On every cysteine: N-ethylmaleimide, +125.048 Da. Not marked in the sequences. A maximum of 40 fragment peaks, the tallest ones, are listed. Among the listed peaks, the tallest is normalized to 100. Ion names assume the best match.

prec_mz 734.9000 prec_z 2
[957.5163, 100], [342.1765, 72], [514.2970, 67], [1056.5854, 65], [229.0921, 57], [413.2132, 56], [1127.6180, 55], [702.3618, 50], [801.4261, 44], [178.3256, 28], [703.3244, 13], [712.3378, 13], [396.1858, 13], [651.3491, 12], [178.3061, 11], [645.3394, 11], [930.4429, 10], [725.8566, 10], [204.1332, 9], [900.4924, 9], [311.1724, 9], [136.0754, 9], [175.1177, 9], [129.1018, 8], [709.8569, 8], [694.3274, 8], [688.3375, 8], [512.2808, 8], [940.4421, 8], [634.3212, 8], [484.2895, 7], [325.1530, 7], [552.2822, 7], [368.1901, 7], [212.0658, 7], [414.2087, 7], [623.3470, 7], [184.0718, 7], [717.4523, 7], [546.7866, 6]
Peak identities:
- y10, 957.5163
- b3, 342.1765
- y5, 514.2970
- y11, 1056.5854
- b2, 229.0921
- b4, 413.2132
- y12, 1127.6180
- y7, 702.3618
- y8, 801.4261
- b4-NH3, 396.1858
- b7-NH3, 651.3491
- y6, 645.3394
- y2, 204.1332
- y9, 900.4924
- int(PNV), 311.1724
- y1-H2O, 129.1018
- b5, 512.2808
- a5, 484.2895
- b3-NH3, 325.1530
- int(PNVG), 368.1901
- b2-NH3, 212.0658
Peptide call: NNLAVGVVGMPNVGK
Confidence: 0.99
Modified residues: none; Chemical formula: C63H109N19O19S; Mass error: -0.9 ppm; Explained intensity: 79%; Bonds covered: 10 of 14; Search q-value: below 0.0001; Termini: one end was not made by the enzyme; Order not fixed by the main ion series: P11-V13, G14-K15

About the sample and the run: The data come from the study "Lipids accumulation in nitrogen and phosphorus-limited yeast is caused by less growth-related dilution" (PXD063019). The study covers Yarrowia lipolytica and Rhodotorula toruloides. Sample details: strain: IFO0880; material: cells; method: label-free data-dependent acquisition, Orbitrap Fusion Lumos. The digest was prepared with trypsin. Fragment ions were generated by HCD.